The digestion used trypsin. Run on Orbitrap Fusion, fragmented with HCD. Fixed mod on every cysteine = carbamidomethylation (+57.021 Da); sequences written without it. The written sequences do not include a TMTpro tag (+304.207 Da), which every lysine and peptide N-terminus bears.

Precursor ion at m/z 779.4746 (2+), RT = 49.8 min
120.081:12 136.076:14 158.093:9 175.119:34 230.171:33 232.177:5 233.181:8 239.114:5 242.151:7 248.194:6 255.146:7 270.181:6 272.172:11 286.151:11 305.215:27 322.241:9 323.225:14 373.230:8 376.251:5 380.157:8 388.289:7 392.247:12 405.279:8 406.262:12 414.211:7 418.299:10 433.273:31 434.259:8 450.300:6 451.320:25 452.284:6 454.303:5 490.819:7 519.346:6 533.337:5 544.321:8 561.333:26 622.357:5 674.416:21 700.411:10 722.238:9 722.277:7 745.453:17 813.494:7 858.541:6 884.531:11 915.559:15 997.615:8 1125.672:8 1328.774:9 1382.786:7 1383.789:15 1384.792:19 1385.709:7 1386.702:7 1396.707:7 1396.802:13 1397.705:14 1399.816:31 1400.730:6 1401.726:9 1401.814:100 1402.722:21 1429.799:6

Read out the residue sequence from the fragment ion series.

From precursor m/z 779.4746 and charge 2+, the neutral mass comes to 1556.935 Da.

From the C-terminus, the y series, with water plus one proton (19.018) as its origin:
y1 175.119: +156.101 = R
y ion 544.321: +369.202 = a stretch that the mass alone does not identify
y ion 700.411: +156.090 = maybe R, or G + V; order not shown
y ion 813.494: +113.083 = L/I
y ion 884.531: +71.037 = A
y ion 997.615: +113.084 = L/I
y ion 1125.672: +128.057 = Q
From the last y ion to the whole peptide (MH+): 432.27 = Q with the terminal +304.21

b ions in order from the N-terminus, measured from a proton (1.007):
b1 433.273: +432.266 = Q with the terminal +304.21
b2 561.333: +128.060 = Q
b3 674.416: +113.083 = L/I
b4 745.453: +71.037 = A
b5 858.541: +113.088 = L/I
b6 915.559: +57.018 = G

Between the cleavages of b 915.559 and y 544.321, by the precursor mass: 99.07 = V

These steps get as far as QQLALGV<369.202>R, leaving the gaps open. L = Leu or Ile.

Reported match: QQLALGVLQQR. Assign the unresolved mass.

Gap 369.202 -> LQQ (369.201)
Whole peptide: calculated 1556.932 Da, measured 1556.935.

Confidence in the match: 99%
Annotated peaks:
158.093 → y1-NH3
175.119 → y1
242.151 → ALG internal
270.181 → LGV internal
286.151 → y2-NH3
305.215 → cleaved tag
405.279 → a1
414.211 → y3-NH3
433.273 → b1
434.259 → y8-NH3++
533.337 → a2
544.321 → y4
561.333 → b2
674.416 → b3
700.411 → y6
745.453 → b4
813.494 → y7
858.541 → b5
884.531 → y8
915.559 → b6
997.615 → y9
1125.672 → y10